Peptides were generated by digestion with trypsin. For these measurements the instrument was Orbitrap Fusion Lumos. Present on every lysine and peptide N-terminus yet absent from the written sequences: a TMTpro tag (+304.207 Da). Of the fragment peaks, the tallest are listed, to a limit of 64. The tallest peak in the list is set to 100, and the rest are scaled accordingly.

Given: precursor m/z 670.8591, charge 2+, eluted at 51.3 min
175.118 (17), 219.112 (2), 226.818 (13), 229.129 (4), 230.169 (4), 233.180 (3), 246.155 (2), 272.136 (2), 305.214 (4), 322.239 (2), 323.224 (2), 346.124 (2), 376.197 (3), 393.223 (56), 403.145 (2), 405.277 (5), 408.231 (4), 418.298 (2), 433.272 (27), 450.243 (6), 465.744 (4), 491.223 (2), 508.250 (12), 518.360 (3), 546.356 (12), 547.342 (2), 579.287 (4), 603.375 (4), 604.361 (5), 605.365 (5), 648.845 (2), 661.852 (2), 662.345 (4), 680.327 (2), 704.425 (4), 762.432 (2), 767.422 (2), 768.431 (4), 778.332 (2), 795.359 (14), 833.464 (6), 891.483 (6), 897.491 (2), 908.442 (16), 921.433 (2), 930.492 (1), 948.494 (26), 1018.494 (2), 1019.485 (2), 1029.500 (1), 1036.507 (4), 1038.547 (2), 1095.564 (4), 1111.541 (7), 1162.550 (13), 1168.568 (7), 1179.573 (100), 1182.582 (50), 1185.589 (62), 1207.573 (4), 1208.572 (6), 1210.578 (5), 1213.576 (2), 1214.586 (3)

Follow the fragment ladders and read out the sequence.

The neutral mass of the precursor (m/z 670.8591, 2+) is 1339.704 Da.

The y series goes from the C-terminus, and its starting value is water plus a proton (19.018):
y1 175.118: +156.100 = R
y2 246.155: +71.037 = A
y3 393.223: +147.068 = F
y4 508.250: +115.027 = D
y ion 795.359: +287.109 = a gap that may be T + W (this step gives no order)
y ion 908.442: +113.083 = L/I
MH+ - last y ion: 432.27 = Q with the terminal +304.21

b-ion series, N-terminus onward, starting at 1.007 (a proton):
b1 433.272: +432.265 = Q with the terminal +304.21
b2 546.356: +113.084 = L/I
b3 603.375: +57.019 = G
b4 704.425: +101.050 = T
b5 833.464: +129.039 = E
b6 948.494: +115.030 = D
b7 1095.564: +147.070 = F
From the end of the b ladder to the whole peptide (MH+, less water): 227.14 = a gap that may be A + R, or L/I + N, or Q + V (this step gives no order)

The matched peptide reads QIGTEDFAR and has a calculated mass of 1339.706 Da. The ladders do not distinguish L from I.

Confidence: secure
Peaks accounted for:
y1	175.12
y2-NH3	229.13
y2	246.16
tag ion	305.21
internal TED	346.12
y3-NH3	376.20
y3	393.22
internal GTED	403.15
a1	405.28
b1	433.27
y4-NH3	491.22
y4	508.25
a2	518.36
b2	546.36
b3	603.38
precursor-H2O^2	661.85
precursor-NH3^2	662.35
b4	704.43
y7-NH3	778.33
y7	795.36
b5	833.46
y8	908.44
b6	948.49
b7	1095.56